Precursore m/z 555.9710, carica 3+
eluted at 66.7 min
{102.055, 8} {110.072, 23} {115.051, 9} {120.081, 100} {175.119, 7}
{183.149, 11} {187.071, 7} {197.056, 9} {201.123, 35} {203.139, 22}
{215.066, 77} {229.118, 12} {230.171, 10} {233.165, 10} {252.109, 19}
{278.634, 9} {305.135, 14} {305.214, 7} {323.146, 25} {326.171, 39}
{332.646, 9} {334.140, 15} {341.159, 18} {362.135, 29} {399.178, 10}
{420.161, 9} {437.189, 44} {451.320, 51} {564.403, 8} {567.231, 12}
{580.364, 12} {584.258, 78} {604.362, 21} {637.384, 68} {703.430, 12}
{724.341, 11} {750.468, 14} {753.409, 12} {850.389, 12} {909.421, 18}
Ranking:
#1 (+304.21)-LGEVLGESSESVR 90%
Molecular formula: C64[13C]7H121N17[15N]2O26
Precursor error: +0.4 ppm
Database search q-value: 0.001
Order not shown by the fragments: L1-E3, G6-V12
Ions assigned:
604.362 b3
850.389 y8
703.430 b4
102.055 immonium E
305.214 cleaved tag
175.119 y1

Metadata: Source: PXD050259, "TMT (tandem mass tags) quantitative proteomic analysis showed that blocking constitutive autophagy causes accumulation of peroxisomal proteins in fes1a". The analysed material came from Arabidopsis thaliana. The sample: material: seedlings; medium: MS solid medium. Digest: trypsin. Fragmentation by HCD; spectra measured on Q Exactive HF.